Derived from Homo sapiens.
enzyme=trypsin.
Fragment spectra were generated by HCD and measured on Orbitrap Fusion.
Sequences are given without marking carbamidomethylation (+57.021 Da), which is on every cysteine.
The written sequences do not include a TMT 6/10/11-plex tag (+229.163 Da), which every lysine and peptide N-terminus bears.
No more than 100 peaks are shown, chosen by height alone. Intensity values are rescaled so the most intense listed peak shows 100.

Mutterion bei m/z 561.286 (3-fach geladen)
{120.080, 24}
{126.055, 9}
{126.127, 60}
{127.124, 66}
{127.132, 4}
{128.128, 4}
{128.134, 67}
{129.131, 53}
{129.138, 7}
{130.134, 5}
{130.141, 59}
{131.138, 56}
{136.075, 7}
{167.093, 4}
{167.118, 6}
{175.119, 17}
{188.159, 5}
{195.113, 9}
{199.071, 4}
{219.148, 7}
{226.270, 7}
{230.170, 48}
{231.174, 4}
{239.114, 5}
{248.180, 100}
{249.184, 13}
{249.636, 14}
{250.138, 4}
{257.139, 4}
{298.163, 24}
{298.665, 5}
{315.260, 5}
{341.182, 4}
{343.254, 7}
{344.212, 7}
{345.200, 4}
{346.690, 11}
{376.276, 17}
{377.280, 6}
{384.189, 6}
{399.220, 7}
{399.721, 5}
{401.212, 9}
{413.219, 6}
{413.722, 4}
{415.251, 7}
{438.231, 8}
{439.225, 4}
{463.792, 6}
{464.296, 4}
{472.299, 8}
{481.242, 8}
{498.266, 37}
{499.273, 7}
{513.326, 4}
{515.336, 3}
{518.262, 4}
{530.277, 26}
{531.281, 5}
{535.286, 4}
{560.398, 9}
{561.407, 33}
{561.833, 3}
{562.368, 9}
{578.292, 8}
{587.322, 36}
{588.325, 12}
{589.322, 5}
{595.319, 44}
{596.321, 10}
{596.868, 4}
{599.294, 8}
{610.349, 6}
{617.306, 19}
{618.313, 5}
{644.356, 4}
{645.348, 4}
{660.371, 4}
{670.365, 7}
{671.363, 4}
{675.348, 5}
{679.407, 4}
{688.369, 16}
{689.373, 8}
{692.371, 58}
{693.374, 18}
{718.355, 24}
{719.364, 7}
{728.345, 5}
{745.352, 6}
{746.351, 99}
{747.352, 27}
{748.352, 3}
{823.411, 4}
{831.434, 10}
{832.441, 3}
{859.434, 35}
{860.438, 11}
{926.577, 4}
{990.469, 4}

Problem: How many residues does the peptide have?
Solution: The peptide has 13 residues.

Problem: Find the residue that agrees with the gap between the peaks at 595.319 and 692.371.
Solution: The match is proline (P): gap 97.052, residue mass 97.053.

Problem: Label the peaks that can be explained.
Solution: 746.35 b5; 128.13 reporter ion; 127.12 reporter ion; 126.13 reporter ion; 130.14 reporter ion; 692.37 y6; 131.14 reporter ion; 129.13 reporter ion; 230.17 cleaved tag; 595.32 y5; 498.27 y4; 859.43 b6; 747.35 b5 M+1; 530.28 b3; 718.36 a5; 298.16 y5++; 617.31 b4; 693.37 y6 M+1; 175.12 y1; 249.64 y4++; 860.44 b6 M+1; 346.69 y6++; 831.43 a6; 596.32 y5 M+1; 401.21 y3; 195.11 internal-PP; 481.24 y4-NH3; 599.29 b4-H2O; 578.29 y5-NH3; 129.14 reporter ion; 344.21 b1; 719.36 a5 M+1; 499.27 y4 M+1; 415.25 b2; 384.19 y3-NH3; 167.12 internal-PP-CO; 728.35 b5-H2O; 298.67 y5++ M+1; 675.35 y6-NH3; 618.31 b4 M+1; 531.28 b3 M+1; 130.13 reporter ion; 231.17 cleaved tag M+1; 127.13 reporter ion; 128.13 reporter ion; 518.26 internal-PPPPE; 823.41 y7; 990.47 b7; 250.14 y4++ M+1; 832.44 a6 M+1; 748.35 b5 M+2

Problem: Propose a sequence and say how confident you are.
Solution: NADSELMPPPPER
Match confidence: high, 99%